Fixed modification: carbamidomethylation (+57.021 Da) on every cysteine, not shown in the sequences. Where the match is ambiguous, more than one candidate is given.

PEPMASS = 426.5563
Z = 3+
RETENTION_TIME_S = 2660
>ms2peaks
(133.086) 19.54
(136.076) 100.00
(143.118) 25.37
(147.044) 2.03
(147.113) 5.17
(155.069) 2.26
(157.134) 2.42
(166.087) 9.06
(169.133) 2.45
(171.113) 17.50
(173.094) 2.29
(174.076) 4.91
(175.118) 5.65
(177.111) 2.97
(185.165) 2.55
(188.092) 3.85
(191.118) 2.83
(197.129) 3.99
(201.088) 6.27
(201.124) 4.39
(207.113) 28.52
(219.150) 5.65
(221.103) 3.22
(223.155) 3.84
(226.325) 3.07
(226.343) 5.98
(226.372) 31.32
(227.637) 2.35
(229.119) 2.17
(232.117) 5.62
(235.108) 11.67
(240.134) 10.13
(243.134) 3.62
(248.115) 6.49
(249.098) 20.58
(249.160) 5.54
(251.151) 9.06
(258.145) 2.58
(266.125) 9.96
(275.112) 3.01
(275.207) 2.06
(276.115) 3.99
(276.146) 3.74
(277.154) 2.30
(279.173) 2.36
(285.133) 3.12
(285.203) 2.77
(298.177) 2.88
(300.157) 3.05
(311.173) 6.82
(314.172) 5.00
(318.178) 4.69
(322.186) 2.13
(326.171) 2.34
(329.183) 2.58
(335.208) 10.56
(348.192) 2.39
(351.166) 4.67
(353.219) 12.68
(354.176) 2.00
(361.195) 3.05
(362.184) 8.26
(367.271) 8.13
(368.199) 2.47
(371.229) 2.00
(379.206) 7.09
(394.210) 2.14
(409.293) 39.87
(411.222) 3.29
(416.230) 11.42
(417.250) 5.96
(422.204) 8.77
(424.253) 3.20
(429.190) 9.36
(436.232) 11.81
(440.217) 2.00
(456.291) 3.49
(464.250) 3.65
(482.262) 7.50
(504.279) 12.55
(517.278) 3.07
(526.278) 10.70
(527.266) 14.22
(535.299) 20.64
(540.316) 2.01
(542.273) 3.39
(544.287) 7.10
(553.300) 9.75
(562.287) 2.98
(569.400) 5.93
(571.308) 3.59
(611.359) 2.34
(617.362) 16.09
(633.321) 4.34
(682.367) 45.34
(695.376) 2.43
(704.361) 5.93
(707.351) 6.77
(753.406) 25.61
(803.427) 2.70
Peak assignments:
- y1 +F, 166.087
- y2 +L, 279.173
- y3 +H, 416.230
- y4 +Q, 544.287
- y5 +Y, 707.351
- y5++, 354.176
- b2 +EK, 258.145
- b3 +L, 371.229
- b5 +EA, 571.308
- y4-H2O, 526.278
- y4-NH3, 527.266
- b2-H2O, 240.134
- b3-H2O, 353.219
- b3-H2O++, 177.111
- b4-H2O, 482.262
- b5-H2O, 553.300
- b5-H2O++, 277.154
- LEA internal, 314.172
- QHL internal, 379.206
- YQH internal, 429.190
- YQHL internal, 542.273
- Imm-Y, 136.076
Possible identities:
1) EKLEAYQHLF [confident, 99%]
Modified residues: none | Molecular formula: C60H88N14O17 | Error: +1.5 ppm | Explained intensity: 29% | Protein's organism: Homo sapiens | Measured neutral mass: 1276.647 Da

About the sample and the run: Source organism: Homo sapiens. Experimental condition: strain: MCF7; material: cells; extract: pan-14-3-3 immunoprecipitation. Digestion protease: trypsin. Tandem mass spectra were obtained on Orbitrap Exploris 480 by means of HCD fragmentation.